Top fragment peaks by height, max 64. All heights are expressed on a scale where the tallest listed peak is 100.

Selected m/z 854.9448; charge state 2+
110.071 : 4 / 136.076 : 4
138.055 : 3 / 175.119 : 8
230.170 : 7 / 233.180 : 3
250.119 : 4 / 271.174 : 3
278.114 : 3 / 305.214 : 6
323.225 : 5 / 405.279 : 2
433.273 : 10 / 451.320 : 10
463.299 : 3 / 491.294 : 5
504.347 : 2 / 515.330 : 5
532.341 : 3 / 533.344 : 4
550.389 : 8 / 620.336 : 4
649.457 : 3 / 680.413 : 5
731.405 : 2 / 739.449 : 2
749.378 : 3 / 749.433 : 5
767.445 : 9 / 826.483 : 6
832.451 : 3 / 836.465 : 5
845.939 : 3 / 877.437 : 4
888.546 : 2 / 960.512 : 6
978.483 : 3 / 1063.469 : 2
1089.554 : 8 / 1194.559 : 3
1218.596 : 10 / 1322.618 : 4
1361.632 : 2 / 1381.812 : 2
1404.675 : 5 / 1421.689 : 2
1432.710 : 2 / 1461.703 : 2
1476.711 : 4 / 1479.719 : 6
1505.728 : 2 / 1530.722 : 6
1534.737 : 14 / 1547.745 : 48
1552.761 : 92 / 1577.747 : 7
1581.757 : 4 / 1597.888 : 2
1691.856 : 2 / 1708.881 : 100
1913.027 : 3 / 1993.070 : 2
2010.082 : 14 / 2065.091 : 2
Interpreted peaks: 175.119 is y1 +R; 515.330 is y4 +QVL; 731.405 is y6 +SE; 832.451 is y7 +T; 960.512 is y8 +Q; 1089.554 is y9 +E; 1218.596 is y10 +E; 491.294 is b1 +(+304.21)-W; 620.336 is b2 +E; 749.378 is b3 +E; 877.437 is b4 +Q; 978.483 is b5 +T; 1194.559 is b7 +SE; 1322.618 is b8 +Q; 1421.689 is b9 +V; 271.174 is y2-17; 463.299 is a1; 845.939 is precursor-18^2; 1708.881 is precursor; 305.214 is cleaved tag
Possible identities:
1) (+304.21)-WEEQTSEQVLR, confident
Modifications: a TMTpro tag on the N-terminus
Molecular formula: C68[13C]7H118N18[15N]2O25
Mass error: -0.1 ppm
Bonds covered: 9 of 10
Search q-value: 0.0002
Species: Rattus norvegicus

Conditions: The biological source of the sample is Rattus norvegicus. Experimental condition: material: hippocampus; time: young adult (8 weeks old at start); tmt mix: ethanol gavage and water gavage rats; fraction: 14. Digestion of the proteins employed trypsin. Recorded on Q Exactive HF.